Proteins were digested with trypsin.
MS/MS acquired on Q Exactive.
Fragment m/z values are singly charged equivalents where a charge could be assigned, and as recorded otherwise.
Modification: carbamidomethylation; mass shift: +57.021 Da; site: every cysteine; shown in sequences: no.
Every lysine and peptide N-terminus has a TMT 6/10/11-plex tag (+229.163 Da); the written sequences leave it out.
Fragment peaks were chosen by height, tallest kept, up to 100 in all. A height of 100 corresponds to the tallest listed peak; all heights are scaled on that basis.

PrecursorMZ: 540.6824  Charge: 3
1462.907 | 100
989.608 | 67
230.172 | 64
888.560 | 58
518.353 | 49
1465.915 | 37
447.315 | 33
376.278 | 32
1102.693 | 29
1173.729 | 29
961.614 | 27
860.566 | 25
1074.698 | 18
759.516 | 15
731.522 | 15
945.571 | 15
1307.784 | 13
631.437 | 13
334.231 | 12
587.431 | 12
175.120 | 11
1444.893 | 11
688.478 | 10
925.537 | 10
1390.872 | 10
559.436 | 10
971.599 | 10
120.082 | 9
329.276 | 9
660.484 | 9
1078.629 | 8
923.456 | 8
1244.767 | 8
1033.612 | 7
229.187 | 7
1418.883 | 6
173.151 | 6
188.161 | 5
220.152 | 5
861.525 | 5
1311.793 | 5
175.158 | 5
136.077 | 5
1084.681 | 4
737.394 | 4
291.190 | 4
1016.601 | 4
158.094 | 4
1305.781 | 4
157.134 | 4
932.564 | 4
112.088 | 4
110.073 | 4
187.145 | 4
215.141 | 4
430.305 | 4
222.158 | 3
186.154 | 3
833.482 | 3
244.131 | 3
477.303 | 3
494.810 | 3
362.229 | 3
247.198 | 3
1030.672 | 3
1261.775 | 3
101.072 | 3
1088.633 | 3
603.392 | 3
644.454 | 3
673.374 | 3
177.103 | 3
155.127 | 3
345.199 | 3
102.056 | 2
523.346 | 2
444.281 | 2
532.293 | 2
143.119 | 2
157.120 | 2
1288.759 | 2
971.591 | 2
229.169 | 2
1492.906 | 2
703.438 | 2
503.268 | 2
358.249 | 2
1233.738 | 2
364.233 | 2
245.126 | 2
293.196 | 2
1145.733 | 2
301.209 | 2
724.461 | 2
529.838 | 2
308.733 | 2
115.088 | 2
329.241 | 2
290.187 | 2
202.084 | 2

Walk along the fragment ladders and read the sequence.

The precursor at m/z 540.6824, charge 3+, has a neutral mass of 1619.025 Da.

y series, C-terminal end first, starting from the mass of water plus a proton (19.018):
y1 376.278: +357.260 = K(+229.16)
y2 447.315: +71.037 = A
y3 518.353: +71.038 = A
y4 631.437: +113.084 = L/I
y6 861.525: +230.088 = possibly E + T
y7 932.564: +71.039 = A
y8 1033.612: +101.048 = T
The gap from the last y ion to the whole peptide (MH+) is 586.42, which corresponds to K(+229.16) with the terminal +229.16

The b ladder begins at 1.007 (a proton) and is read from the N-terminus:
b1 587.431: +586.424 = K(+229.16) with the terminal +229.16
b2 688.478: +101.047 = T
b3 759.516: +71.038 = A
b4 888.560: +129.044 = E
b5 989.608: +101.048 = T
b6 1102.693: +113.085 = L/I
b7 1173.729: +71.036 = A
b8 1244.767: +71.038 = A
Interval from the last b ion to the full peptide (MH+ less H2O): 357.26 = K(+229.16)

It matches KTAETIAAK, which is 1619.023 Da by calculation. The masses do not tell L from I, so that choice is not read from the ladders.

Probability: 0.99
Fragment annotation:
y(1)	376.28
y(2)	447.32
y(3)	518.35
y(4)	631.44
y(6)	861.53
y(7)	932.56
y(8)	1033.61
b(1)	587.43
b(2)	688.48
b(3)	759.52
b(4)	888.56
b(5)	989.61
b(6)	1102.69
b(7)	1173.73
b(8)	1244.77
b(5)-H2O	971.59
b(6)-H2O	1084.68
a(1)	559.44
a(2)	660.48
a(3)	731.52
a(4)	860.57
a(5)	961.61
a(6)	1074.70
a(7)	1145.73
TI-CO internal	187.15
TI internal	215.14
immonium E	102.06
whole tag	230.17